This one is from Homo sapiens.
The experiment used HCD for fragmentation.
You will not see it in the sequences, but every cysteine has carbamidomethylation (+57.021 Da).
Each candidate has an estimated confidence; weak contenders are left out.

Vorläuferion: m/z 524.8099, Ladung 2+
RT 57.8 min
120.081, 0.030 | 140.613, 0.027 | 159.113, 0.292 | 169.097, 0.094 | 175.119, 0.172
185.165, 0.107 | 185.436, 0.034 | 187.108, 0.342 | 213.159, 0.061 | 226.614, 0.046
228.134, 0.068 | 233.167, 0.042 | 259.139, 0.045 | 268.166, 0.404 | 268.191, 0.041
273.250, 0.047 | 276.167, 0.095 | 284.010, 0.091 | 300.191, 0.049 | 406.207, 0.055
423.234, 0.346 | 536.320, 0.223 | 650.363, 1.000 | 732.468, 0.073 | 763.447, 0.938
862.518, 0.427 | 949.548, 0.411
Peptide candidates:
  VSVLNLFTR: very high, 99%
Mods: none
Formula: C48H81N13O13
Error: -2.3 ppm
Matched intensity: 93%
Bonds covered: 8 of 8
From protein: Fizzy-related protein homolog (FZR1, Q9UM11)
Position in protein: 486-494
Protein's organism: Homo sapiens
Residues the ladder does not order: none
Identified fragments:
120.081, 0.030 (Imm-F) | 140.613, 0.027 (?) | 159.113, 0.292 (a2) | 169.097, 0.094 (b2-H2O) | 175.119, 0.172 (y1)
185.165, 0.107 (int VL-CO) | 185.436, 0.034 (?) | 187.108, 0.342 (b2) | 213.159, 0.061 (int VL) | 226.614, 0.046 (?)
228.134, 0.068 (int LN) | 233.167, 0.042 (?) | 259.139, 0.045 (y2-NH3) | 268.166, 0.404 (b3-H2O) | 268.191, 0.041 (?)
273.250, 0.047 (?) | 276.167, 0.095 (y2) | 284.010, 0.091 (?) | 300.191, 0.049 (int SVL) | 406.207, 0.055 (y3-NH3)
423.234, 0.346 (y3) | 536.320, 0.223 (y4) | 650.363, 1.000 (y5) | 732.468, 0.073 (?) | 763.447, 0.938 (y6)
862.518, 0.427 (y7) | 949.548, 0.411 (y8)